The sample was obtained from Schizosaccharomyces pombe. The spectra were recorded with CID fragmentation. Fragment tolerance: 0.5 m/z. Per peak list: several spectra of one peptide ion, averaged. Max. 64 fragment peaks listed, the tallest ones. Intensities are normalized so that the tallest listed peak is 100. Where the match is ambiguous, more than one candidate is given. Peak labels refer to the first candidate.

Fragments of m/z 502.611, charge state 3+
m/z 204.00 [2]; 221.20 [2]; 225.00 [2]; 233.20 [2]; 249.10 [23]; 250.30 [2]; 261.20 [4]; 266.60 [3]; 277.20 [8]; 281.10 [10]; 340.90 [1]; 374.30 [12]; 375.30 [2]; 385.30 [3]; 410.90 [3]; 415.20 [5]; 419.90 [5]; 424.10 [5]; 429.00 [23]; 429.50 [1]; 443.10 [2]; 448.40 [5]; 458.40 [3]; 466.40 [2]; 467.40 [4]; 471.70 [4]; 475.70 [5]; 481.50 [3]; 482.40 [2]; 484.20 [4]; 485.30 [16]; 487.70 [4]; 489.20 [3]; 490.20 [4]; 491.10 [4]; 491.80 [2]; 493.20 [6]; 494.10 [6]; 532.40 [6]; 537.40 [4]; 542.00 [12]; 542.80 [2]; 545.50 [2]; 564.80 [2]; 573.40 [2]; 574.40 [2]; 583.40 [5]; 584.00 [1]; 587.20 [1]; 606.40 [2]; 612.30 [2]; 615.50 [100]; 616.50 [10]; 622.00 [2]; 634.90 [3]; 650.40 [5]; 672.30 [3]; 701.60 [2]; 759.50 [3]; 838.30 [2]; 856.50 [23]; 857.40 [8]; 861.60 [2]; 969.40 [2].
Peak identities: y3 +THK (385.30), y4 +F (532.40), y7 +GGL (759.50), y8 +P (856.50), y8^2 (429.00), y9^2 +L (485.30), y10^2 +L (542.00), y11^2 +M[Oxidation] (615.50), b2 +YI (277.20), b4 +M[Oxidation]L (537.40), b5 +L (650.40), b6^2 +P (374.30), b8 +GG (861.60), a2 (249.10), y8 isotope (857.40)
Proposed peptide: YIM[Oxidation]LLPGGLFTHK (confidence 99%)
Mods: oxidation on M3; Calculated mass: 1504.8112 Da; Bonds covered: 8 of 12; Organism: Schizosaccharomyces pombe; Order not shown by the fragments: Y1-I2, T11-K13